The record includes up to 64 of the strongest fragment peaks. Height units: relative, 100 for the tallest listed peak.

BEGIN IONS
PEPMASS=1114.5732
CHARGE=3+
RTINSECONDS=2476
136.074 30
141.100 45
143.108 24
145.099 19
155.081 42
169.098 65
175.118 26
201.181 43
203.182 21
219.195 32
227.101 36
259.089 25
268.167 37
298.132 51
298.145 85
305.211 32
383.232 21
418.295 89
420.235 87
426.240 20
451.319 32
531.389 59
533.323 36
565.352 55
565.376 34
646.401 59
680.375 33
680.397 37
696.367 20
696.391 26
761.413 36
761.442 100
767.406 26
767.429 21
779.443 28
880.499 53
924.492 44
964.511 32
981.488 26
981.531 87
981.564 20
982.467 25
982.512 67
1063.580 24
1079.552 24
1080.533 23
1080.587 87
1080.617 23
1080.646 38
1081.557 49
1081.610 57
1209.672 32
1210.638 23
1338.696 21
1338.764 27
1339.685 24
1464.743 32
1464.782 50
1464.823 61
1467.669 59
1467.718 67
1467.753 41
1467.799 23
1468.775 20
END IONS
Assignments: [(761.442, "b4"), (418.295, "b1"), (981.531, "b6"), (1080.587, "b7"), (1467.718, "b10"), (646.401, "b3"), (531.389, "b2"), (565.352, "y2"), (880.499, "y5"), (1464.782, "y11"), (924.492, "b5"), (680.397, "y3"), (305.211, "cleaved tag"), (451.319, "y1"), (136.074, "Y immonium"), (779.443, "y4"), (1063.580, "y7-NH3"), (1080.617, "y7"), (1338.696, "b9")]
Matches:
1. (itraq8)-LIDDYGVEEEPAELPEGTSLTVDNK(itraq8): 99%
PTMs: an iTRAQ 8-plex tag on the N-terminus and an iTRAQ 8-plex tag on K25
Molecular formula: C132[13C]14H233N33[15N]2O53
Theoretical neutral mass: 3340.7023 Da
Precursor mass error: -1.4 ppm
Matched intensity: 38%
Protein's organism: Felis catus
Neutral mass: 3340.698 Da

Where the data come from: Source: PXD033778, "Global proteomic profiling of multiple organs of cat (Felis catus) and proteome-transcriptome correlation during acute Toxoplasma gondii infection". Biological source: Felis catus. Sample details: time: 7 days post-infection. The peptides come from proteins digested with trypsin. The experiment used TripleTOF 5600 as its mass spectrometer.